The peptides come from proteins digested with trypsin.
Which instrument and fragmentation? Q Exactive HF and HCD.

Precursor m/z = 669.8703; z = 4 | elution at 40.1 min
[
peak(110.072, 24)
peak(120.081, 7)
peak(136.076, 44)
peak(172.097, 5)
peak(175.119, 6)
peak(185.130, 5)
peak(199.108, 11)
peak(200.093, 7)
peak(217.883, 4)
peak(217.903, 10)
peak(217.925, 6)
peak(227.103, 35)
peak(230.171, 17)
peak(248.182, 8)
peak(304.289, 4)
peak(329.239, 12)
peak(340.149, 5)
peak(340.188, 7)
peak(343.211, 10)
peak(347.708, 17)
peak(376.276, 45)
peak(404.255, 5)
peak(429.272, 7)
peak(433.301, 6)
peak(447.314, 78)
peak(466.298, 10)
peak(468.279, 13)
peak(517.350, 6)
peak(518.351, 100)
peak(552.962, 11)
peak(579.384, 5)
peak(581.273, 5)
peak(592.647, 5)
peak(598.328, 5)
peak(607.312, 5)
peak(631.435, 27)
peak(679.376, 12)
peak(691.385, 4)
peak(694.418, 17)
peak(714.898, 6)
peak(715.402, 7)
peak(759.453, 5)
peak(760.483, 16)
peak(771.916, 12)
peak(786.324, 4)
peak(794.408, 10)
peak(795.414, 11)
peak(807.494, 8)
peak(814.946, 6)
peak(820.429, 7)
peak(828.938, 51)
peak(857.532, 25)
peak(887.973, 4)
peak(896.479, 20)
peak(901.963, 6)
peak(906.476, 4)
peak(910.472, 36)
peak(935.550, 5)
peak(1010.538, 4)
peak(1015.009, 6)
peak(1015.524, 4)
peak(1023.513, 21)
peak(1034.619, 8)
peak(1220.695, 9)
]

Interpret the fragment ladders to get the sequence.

Precursor record: m/z 669.8703 | charge 4+ | neutral mass 2675.452 Da.

y series | from C-terminus | start H2O + H+ (19.018):
y1 376.276: +357.258 = K(+229.16)
y2 447.314: +71.038 = A
y3 518.351: +71.037 = A
y4 631.435: +113.084 = L/I
y5 760.483: +129.048 = E
y6 857.532: +97.049 = P
From the last y ion to the intact peptide (MH+): 1818.93 = a gap that this step does not resolve

b-ion series, N-terminus onward, starting at 1.007 (a proton):
b1 329.239: +328.232 = V with the terminal +229.16
b2 466.298: +137.059 = H
b3 579.384: +113.086 = L/I
b4 694.418: +115.034 = D
b5 807.494: +113.076 = L/I
b6 935.550: +128.056 = Q
b7 1034.619: +99.069 = V
b? 1220.695: +186.076 = possibly W, or A + D, or E + G

Given the precursor mass, the b ion at 1220.695 and the y ion at 857.532 break bonds that are 599.24 apart: a gap that this step does not resolve

What the steps support is (+229.16)-VHLDLQV[186.076 Da][599.24 Da]PELAAK(+229.16); they leave the rest open. Any L could be I.

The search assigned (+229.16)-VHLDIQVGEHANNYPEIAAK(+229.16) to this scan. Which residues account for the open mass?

186.076: GE, 186.064 by calculation
599.24: HANNY, 599.245 by calculation
Total: 2675.444 Da calculated, 2675.452 Da from the precursor.

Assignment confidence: almost certain
Identified fragments:
m/z 110.072: immonium H
m/z 136.076: immonium Y
m/z 185.130: int. IA
m/z 199.108: int. PE-CO
m/z 227.103: int. PE
m/z 230.171: tag ion
m/z 329.239: b1
m/z 340.188: int. PEI
m/z 347.708: b4++
m/z 376.276: y1
m/z 404.255: b5++
m/z 429.272: y6++
m/z 447.314: y2
m/z 466.298: b2
m/z 468.279: b6++
m/z 518.351: y3
m/z 552.962: b13+++
m/z 579.384: b3
m/z 607.312: b14+++
m/z 631.435: y4
m/z 679.376: b10++
m/z 694.418: b4
m/z 714.898: b11++
m/z 715.402: b11++ iso1
m/z 760.483: y5
m/z 771.916: b12++
m/z 807.494: b5
m/z 820.429: b13-NH3++
m/z 828.938: b13++
m/z 857.532: y6
m/z 901.963: b14-NH3++
m/z 910.472: b14++
m/z 935.550: b6
m/z 1015.009: b16-NH3++
m/z 1023.513: b16++
m/z 1034.619: b7
m/z 1220.695: b9